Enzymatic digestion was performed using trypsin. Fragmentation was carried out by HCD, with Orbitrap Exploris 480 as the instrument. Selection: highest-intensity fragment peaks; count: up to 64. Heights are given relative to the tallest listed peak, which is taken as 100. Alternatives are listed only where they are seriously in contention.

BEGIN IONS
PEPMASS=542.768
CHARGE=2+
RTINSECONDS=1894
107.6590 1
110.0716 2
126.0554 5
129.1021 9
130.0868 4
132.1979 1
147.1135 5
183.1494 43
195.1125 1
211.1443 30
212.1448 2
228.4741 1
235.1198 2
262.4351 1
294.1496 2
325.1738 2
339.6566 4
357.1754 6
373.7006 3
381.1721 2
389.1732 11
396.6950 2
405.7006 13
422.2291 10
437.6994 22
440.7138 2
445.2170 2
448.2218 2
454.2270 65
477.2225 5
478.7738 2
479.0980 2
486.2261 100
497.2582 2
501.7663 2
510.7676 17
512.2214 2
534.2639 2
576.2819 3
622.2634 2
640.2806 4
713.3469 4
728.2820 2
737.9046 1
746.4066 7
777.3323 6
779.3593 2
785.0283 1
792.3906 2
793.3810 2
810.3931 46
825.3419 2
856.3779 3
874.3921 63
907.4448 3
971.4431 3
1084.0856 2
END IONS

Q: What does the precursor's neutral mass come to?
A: Using (m/z − 1.00728) × 2, the mass is 1083.521 Da.

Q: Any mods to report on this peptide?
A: Yes, the peptide bears oxidation on M6 and oxidation on M8.

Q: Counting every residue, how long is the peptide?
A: 9 residues.

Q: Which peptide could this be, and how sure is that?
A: LPPHQM(+15.99)AM(+15.99)K
Certainty: 99%

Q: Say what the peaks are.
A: 110.0716 imm H, 129.1021 y1-H2O, 130.0868 y1-NH3, 147.1135 y1, 183.1494 a2, 195.1125 internal-PP, 211.1443 b2, 235.1198 internal-PH, 294.1496 y2, 357.1754 y6-CH4SO++, 389.1732 y6++, 405.7006 y7-CH4SO++, 437.6994 y7++, 448.2218 y4-CH4SO, 454.2270 y8-CH4SO++, 486.2261 y8++, 510.7676 precursor-CH4SO++, 512.2214 y4, 576.2819 y5-CH4SO, 640.2806 y5, 728.2820 internal-PHQM(+15.99)AM(+15.99), 777.3323 y6, 810.3931 y7-CH4SO, 874.3921 y7, 907.4448 y8-CH4SO, 971.4431 y8

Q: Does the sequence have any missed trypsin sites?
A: There are none.

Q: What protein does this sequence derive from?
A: Protein BatD (EAJ06_12330, A0A415AG12, Bacteroides intestinalis), residues 196 to 204 (shared; other genes: 3).